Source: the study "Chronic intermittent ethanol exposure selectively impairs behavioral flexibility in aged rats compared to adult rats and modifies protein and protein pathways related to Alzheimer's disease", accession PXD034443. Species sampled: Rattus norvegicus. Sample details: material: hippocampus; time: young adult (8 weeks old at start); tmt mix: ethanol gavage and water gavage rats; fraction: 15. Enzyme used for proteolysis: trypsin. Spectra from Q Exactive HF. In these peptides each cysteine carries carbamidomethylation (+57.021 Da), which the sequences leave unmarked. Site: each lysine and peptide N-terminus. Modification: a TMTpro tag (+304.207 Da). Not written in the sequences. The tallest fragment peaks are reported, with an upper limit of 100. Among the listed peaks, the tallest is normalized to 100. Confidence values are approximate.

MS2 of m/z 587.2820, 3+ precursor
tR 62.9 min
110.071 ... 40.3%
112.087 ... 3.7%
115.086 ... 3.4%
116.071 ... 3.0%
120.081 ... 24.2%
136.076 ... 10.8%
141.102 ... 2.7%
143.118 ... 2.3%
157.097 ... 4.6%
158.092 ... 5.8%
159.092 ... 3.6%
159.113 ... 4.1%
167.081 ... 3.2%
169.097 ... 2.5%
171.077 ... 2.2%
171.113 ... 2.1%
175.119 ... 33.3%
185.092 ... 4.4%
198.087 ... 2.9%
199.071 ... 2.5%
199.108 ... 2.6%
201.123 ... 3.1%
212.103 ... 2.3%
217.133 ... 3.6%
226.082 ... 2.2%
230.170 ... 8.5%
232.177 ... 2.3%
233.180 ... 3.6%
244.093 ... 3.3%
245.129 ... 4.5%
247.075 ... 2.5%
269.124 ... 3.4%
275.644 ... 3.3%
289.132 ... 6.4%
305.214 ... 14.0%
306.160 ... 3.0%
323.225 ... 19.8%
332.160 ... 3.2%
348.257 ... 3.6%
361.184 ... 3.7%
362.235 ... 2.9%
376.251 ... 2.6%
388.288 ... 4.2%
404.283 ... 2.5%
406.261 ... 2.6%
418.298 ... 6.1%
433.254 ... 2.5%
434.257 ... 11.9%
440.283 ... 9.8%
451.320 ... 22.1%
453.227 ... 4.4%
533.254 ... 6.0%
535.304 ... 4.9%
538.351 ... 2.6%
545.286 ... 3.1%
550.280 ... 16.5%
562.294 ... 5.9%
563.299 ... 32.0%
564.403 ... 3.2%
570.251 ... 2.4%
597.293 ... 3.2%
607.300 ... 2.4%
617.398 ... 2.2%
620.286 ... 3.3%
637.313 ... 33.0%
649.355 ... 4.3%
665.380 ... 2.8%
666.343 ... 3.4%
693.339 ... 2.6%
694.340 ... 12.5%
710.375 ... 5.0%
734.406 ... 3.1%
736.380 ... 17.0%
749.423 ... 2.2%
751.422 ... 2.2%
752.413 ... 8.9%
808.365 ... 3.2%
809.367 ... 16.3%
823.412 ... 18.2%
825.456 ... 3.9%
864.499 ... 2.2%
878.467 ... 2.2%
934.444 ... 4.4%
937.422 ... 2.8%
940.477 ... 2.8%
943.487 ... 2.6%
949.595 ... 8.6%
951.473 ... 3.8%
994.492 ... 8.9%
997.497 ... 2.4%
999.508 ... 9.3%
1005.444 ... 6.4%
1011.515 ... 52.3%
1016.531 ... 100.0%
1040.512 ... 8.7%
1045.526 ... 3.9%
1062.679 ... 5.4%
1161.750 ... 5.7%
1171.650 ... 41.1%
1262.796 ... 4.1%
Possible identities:
1) EEMDQSVSPFMR, almost certain, 99%
Modifications: only the fixed ones
Chemical formula: C68[13C]7H119N17[15N]2O25S2
Monoisotopic mass: 1758.8241 Da
Matched intensity: 35%
Cleavages seen: 11 of 11
Species: Rattus norvegicus
Measured neutral mass: 1758.824 Da
Assignments: 112.087 immonium R-NH3, 120.081 immonium F, 158.092 y1-NH3, 175.119 y1, 275.644 y4 2+, 289.132 y2-NH3, 305.214 tag ion, 306.160 y2, 332.160 int SPF, 406.261 a1, 434.257 b1, 453.227 y3, 533.254 y4-NH3, 535.304 a2, 545.286 b2-H2O, 550.280 y4, 563.299 b2, 620.286 y5-NH3, 637.313 y5, 666.343 a3, 694.340 b3, 736.380 y6, 809.367 b4, 823.412 y7, 934.444 y8-NH3, 937.422 b5, 951.473 y8